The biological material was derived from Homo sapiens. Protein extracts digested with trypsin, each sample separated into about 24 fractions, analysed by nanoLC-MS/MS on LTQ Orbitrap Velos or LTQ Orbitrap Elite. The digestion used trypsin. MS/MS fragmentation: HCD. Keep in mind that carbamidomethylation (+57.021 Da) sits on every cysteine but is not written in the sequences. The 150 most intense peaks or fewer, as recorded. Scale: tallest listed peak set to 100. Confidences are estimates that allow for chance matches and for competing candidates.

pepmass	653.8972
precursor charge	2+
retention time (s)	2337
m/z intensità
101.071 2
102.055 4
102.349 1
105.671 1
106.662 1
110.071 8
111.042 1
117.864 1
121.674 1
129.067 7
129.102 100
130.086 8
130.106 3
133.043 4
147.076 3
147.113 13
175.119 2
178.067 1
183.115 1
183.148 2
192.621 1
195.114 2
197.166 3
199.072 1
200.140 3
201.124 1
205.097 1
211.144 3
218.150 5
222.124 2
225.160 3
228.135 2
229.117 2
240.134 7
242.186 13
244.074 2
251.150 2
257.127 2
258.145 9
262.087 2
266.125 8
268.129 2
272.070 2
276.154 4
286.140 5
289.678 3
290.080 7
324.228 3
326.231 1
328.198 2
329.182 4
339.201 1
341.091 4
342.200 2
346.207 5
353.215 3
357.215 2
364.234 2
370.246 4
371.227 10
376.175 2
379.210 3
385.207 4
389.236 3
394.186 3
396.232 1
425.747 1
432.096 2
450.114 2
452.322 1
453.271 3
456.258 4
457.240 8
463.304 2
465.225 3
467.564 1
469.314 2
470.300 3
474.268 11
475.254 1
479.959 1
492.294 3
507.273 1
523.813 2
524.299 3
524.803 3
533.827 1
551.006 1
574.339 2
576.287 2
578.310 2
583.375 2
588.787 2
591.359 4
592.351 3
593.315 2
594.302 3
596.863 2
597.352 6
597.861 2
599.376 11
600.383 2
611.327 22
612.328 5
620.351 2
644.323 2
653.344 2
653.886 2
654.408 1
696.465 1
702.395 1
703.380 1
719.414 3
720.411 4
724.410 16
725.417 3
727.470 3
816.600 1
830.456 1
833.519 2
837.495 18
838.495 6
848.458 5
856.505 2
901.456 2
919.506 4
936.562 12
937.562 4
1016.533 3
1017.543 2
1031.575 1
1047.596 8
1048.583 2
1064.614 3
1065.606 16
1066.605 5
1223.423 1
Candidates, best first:
1. LKQ(+0.98)VLLHQQAK (confidence 99%)
Monoisotopic mass: 1305.7769 Da
Error: +2.3 ppm
From protein: Lactotransferrin (LTF, P02788)
Residues: 628-638
Protein's organism: Homo sapiens
Precursor neutral mass: 1305.780 Da
Residues the ladder does not order: none
Marked peaks:
y1	147.11
y2	218.15
y3	346.21
y4	474.27
y5	611.33
y6	724.41
y7	837.50
y8	936.56
y9	1065.61
y10++	597.35
b2	242.19
b3	371.23
b4	470.30
b5	583.38
b6	696.47
b7	833.52
y1-H2O	129.10
y1-NH3	130.09
y2-H2O	200.14
y2-NH3	201.12
y3-H2O	328.20
y3-NH3	329.18
y4-H2O	456.26
y4-NH3	457.24
y5-NH3	594.30
y9-NH3	1048.58
b2-NH3	225.16
b3-H2O	353.22
b4-NH3	453.27
int Q(+0.98)VL	342.20
int KQ(+0.98)V	357.22
int LLH	364.23
int LHQ	379.21
int HQQ	394.19
int VLLH	463.30
int LLHQ	492.29
imm. Q	101.07
imm. H	110.07
y1-H2O M+1	130.11
y5 M+1	612.33
y6 M+1	725.42
y7 M+1	838.50
y8 M+1	937.56
y9 M+1	1066.61